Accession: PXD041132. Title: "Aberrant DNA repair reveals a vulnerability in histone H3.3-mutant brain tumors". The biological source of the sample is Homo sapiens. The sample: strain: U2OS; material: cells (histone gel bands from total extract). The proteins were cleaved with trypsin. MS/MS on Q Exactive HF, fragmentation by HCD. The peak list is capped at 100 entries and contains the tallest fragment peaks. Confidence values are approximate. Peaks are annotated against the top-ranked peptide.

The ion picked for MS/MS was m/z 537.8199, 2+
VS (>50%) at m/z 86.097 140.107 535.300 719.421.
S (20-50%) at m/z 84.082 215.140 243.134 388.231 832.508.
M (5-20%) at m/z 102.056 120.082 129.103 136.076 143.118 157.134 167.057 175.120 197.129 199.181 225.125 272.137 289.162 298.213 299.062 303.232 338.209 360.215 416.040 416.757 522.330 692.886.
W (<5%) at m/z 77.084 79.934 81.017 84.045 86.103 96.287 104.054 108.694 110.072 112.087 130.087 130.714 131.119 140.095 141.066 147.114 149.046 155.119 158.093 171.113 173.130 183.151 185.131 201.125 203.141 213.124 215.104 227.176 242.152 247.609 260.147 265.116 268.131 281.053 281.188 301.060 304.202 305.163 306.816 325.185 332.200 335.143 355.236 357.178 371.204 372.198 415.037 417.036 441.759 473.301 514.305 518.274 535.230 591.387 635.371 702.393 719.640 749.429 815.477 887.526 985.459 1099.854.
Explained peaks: {"175.120": "y1+", "289.162": "y2+", "388.231": "y3+", "535.300": "y4+", "719.421": "y5+", "360.215": "y5++", "832.508": "y6+", "416.757": "y6++", "473.301": "y7++", "243.134": "b2+", "158.093": "y1-NH3+", "272.137": "y2-NH3+", "371.204": "y3-NH3+", "518.274": "y4-NH3+", "702.393": "y5-NH3+", "815.477": "y6-NH3+", "225.125": "b2-H2O+", "338.209": "b3-H2O+", "522.330": "b4-H2O+", "441.759": "b7-H2O++", "102.056": "a1+", "215.140": "a2+", "199.181": "int LL-CO", "227.176": "int LL", "298.213": "int LK[Propionyl]", "304.202": "int K[Propionyl]F-CO", "332.200": "int K[Propionyl]F", "84.045": "E-H2O immonium", "86.097": "L/I immonium", "112.087": "R-NH3 immonium", "120.082": "F immonium"}
Shortlist:
1. ELLK[Propionyl]FVNR	0.90
Formula: C50H83N13O13; Theoretical neutral mass: 1073.6233 Da; Precursor mass error: +1.8 ppm; Share of listed intensity explained: 60%; Backbone bonds with an ion: 7 of 7; Source protein: Aspartyl aminopeptidase (DNPEP, Q9ULA0); Observed mass: 1073.625 Da